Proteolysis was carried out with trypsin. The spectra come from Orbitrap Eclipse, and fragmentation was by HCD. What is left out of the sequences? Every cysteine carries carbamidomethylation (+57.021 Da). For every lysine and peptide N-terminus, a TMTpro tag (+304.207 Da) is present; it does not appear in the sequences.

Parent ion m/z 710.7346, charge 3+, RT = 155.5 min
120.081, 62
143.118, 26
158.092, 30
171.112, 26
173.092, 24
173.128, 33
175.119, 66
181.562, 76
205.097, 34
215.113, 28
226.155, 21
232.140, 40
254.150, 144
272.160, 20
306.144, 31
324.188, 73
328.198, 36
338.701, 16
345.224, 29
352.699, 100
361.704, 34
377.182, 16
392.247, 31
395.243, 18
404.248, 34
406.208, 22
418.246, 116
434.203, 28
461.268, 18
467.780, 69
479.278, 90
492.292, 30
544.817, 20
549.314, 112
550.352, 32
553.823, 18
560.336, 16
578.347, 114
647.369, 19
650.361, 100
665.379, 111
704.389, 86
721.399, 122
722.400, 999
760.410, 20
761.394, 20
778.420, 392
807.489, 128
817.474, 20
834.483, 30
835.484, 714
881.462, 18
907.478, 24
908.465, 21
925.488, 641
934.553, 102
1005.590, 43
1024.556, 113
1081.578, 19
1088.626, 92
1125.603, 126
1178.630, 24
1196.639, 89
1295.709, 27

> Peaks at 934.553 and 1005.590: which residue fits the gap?
Gap of 71.037 observed, consistent with residue mass 71.037 for alanine (A).

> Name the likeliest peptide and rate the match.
{"SSVSGIVATVFGATGFLGR": "near certain, 99%"}

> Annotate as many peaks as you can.
175.119	y1 +R
232.140	y2 +G
345.224	y3 +L
492.292	y4 +F
549.314	y5 +G
650.361	y6 +T
721.399	y7 +A
778.420	y8 +G
925.488	y9 +F
1024.556	y10 +V
1125.603	y11 +T
1196.639	y12 +A
1295.709	y13 +V
392.247	b1 +S
479.278	b2 +S
578.347	b3 +V
665.379	b4 +S
722.400	b5 +G
835.484	b6 +I
934.553	b7 +V
1005.590	b8 +A
158.092	y1-NH3
215.113	y2-NH3
328.198	y3-NH3
760.410	y8-H2O
761.394	y8-NH3
907.478	y9-H2O
908.465	y9-NH3
1178.630	y12-H2O
461.268	b2-H2O
560.336	b3-H2O
647.369	b4-H2O
704.389	b5-H2O
817.474	b6-H2O
1088.626	b9-H2O
550.352	a3
807.489	a6
143.118	internal GI-CO
171.112	internal GI
173.092	internal AT
205.097	internal FG
254.150	internal VAT-H2O
272.160	internal VAT
306.144	internal TGF
377.182	internal FGAT
120.081	immonium F

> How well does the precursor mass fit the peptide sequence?
With a calculated m/z of 710.7341, the error comes to +0.7 ppm.

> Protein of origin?
NADH dehydrogenase [ubiquinone] 1 alpha subcomplex subunit 9, mitochondrial (NDUFA9, Q16795), residues 49 to 67.